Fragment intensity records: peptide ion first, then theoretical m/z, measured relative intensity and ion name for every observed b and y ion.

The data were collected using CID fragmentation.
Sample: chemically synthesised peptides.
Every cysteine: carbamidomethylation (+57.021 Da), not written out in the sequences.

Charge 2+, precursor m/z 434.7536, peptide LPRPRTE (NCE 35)
148.06 80 y(1)
211.14 80 b(2)
249.11 120 y(2)
310.70 759 b(5)++
329.69 320 y(5)++
361.23 480 b(6)++
367.25 200 b(3)
378.21 480 y(6)++
405.21 120 y(3)
502.26 999 y(4)

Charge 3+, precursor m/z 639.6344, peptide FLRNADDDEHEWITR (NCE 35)
261.16 62 b(2)
276.17 104 y(2)
359.19 42 b(6)++
389.25 229 y(3)
416.70 42 b(7)++
417.26 125 b(3)
421.22 375 y(6)++
474.21 62 b(8)++
485.74 354 y(7)++
531.30 104 b(4)
543.25 354 y(8)++
575.33 708 y(4)
600.77 624 y(9)++
602.34 166 b(5)
607.27 999 b(10)++
658.28 146 y(10)++
671.79 541 b(11)++
693.80 83 y(11)++
704.37 645 y(5)
717.37 458 b(6)
750.82 333 y(12)++
764.83 187 b(12)++
821.37 166 b(13)++
828.87 166 y(13)++
832.39 395 b(7)
841.43 125 y(6)
871.89 83 b(14)++
885.41 146 y(14)++
947.42 645 b(8)
1076.46 291 b(9)

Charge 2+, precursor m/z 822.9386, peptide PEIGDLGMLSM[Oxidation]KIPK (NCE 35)
244.17 140 y(2)
340.19 50 b(3)
357.25 60 y(3)
397.21 40 b(4)
482.27 50 y(8)++
485.34 30 y(4)
510.78 10 y(9)++
512.24 240 b(5)
567.32 50 y(10)++
624.84 30 y(11)++
625.32 100 b(6)
632.38 70 y(5)
644.82 30 b(12)++
653.35 50 y(12)++
682.34 50 b(7)
701.36 140 b(13)++
709.89 370 y(13)++
719.41 140 y(6)
749.89 160 b(14)++
774.41 80 y(14)++
813.38 999 b(8)
832.50 70 y(7)
926.47 80 b(9)
963.54 60 y(8)
1013.50 60 b(10)
1020.56 220 y(9)
1133.64 250 y(10)
1160.53 50 b(11)
1248.67 80 y(11)
1288.63 120 b(12)
1305.69 80 y(12)
1401.71 509 b(13)
1418.77 30 y(13)
1498.76 30 b(14)

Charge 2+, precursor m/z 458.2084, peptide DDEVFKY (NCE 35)
182.08 809 y(1)
231.06 659 b(2)
310.18 529 y(2)
343.18 80 y(5)++
360.10 999 b(3)
367.67 150 b(6)++
400.69 130 y(6)++
556.31 859 y(4)
606.24 989 b(5)
685.36 729 y(5)
734.34 859 b(6)

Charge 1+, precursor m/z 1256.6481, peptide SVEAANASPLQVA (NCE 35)
527.32 300 y(5)
614.35 130 y(6)
643.30 20 b(7)
685.39 40 y(7)
730.34 70 b(8)
799.43 60 y(8)
870.47 50 y(9)
940.47 70 b(10)
941.51 50 y(10)
1068.53 270 b(11)
1070.55 70 y(11)
1167.60 999 b(12)
1169.62 20 y(12)